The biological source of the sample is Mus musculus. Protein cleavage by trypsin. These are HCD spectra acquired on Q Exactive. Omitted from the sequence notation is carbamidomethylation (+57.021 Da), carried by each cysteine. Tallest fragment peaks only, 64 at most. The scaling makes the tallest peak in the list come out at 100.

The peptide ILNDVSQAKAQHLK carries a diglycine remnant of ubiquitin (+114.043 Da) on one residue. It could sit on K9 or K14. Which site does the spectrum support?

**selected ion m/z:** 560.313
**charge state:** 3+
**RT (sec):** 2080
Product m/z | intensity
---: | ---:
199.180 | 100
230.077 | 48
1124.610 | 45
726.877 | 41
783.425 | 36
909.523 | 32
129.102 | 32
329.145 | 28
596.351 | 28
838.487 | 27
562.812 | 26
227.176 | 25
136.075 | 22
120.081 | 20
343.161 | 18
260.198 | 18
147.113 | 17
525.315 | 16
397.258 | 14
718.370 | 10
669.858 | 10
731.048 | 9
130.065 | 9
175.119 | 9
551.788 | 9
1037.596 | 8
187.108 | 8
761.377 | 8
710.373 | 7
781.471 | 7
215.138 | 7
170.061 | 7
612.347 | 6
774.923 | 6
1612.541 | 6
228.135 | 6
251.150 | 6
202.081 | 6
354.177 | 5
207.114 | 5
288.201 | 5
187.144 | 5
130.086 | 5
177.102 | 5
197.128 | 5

For y1 at 147.113, y2 at 260.198 and y5 at 596.351, K9 gives a match and placement on K14 gives none. The modification resides on K9; written in full, ILNDVSQAK[GG]AQHLK.

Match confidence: 0.99
Fragment assignments: a2 (199.180), internal ND (230.077), y9 (1124.610), y12^2 (726.877), y13^2 (783.425), y7 (909.523), y1-H2O (129.102), internal NDV (329.145), y5 (596.351), y6 (838.487), y9^2 (562.812), b2 (227.176), internal LND (343.161), y2 (260.198), y1 (147.113), y4 (525.315), y3 (397.258), y12-NH3^2 (718.370), y11^2 (669.858), y8 (1037.596), internal VS (187.108), b12^2 (710.373), y10^2 (612.347), y13-NH3^2 (774.923), internal LN (228.135), internal HL (251.150), internal ND-CO (202.081), y1-NH3 (130.086)